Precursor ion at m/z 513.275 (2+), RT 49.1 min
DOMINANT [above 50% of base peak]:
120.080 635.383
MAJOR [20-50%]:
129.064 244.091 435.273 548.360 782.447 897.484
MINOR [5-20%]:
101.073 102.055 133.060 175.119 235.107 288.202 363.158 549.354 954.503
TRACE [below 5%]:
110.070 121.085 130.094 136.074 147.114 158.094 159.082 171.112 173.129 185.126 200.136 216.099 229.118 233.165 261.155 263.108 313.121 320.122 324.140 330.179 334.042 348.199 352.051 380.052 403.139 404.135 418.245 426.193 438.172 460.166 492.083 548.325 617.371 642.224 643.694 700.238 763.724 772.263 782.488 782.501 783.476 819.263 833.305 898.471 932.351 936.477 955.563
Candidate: AGDFSLFIR
Probability correct: 0.99
Mods: none; Formula: C48H72N12O13; Monoisotopic mass: 1024.5342 Da; Cleavages seen: 8 of 8; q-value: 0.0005; From protein: FAS1 domain-containing protein (F8388_009658, A0A7J6E8B2); Residues: 85-93; Protein's organism: Cannabis sativa; Observed mass: 1024.535 Da
Fragment annotation: y1 = 175.119, y2 = 288.202, y3 = 435.273, y4 = 548.360, y5 = 635.383, y6 = 782.447, y7 = 897.484, y8 = 954.503, b2 = 129.064, b3 = 244.091, y1-NH3 = 158.094, y3-NH3 = 418.245, y5-H2O = 617.371, y8-H2O = 936.477, a2 = 101.073, a3 = 216.099, int FS = 235.107, int GDF = 320.122, imm(F) = 120.080, imm(F)+i = 121.085

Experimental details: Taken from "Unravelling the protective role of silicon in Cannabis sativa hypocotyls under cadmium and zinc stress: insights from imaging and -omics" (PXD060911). The sample was prepared from Cannabis sativa. The peptides come from proteins digested with trypsin. Fragmentation was carried out by CID, with TripleTOF 6600 as the instrument.